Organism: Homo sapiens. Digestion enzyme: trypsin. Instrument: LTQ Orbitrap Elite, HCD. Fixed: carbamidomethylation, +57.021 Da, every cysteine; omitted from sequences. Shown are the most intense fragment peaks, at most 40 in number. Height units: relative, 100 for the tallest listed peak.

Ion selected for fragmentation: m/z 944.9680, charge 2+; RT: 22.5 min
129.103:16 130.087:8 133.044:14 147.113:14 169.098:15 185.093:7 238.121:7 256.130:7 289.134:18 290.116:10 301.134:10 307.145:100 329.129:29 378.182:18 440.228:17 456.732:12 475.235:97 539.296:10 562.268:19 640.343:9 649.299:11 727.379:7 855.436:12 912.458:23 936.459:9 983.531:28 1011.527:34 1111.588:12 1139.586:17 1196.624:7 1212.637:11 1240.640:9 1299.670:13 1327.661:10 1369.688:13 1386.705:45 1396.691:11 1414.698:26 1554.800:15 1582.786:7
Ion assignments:
129.103 y1-H2O
130.087 y1-NH3
133.044 imm(C(cam))
147.113 y1
169.098 internal PA
185.093 internal SP
238.121 internal SPA-H2O
256.130 internal SPA
289.134 y2-H2O
290.116 y2-NH3
307.145 y2
329.129 internal PAC
378.182 y3
440.228 b4
456.732 b9²⁺
475.235 y4
539.296 b5
562.268 y5
640.343 b6
649.299 y6
727.379 b7
855.436 b8
912.458 b9
936.459 precursor-NH3²⁺
983.531 a10
1011.527 b10
1111.588 a11
1139.586 b11
1212.637 a12
1240.640 b12
1299.670 a13
1327.661 b13
1386.705 a14
1396.691 b14-H2O
1414.698 b14
1554.800 a16
1582.786 b16
Best candidate: RGPEVTSQGVQTSSPACK, probability 99%
Calculated monoisotopic mass: 1887.9109 Da; Precursor error: +5.6 ppm; Intensity explained: 96%; From protein: Ataxin-2 (ATXN2, Q99700); Location: 876-893; Observed mass: 1887.921 Da; Residues whose order the peaks leave open: R1-E4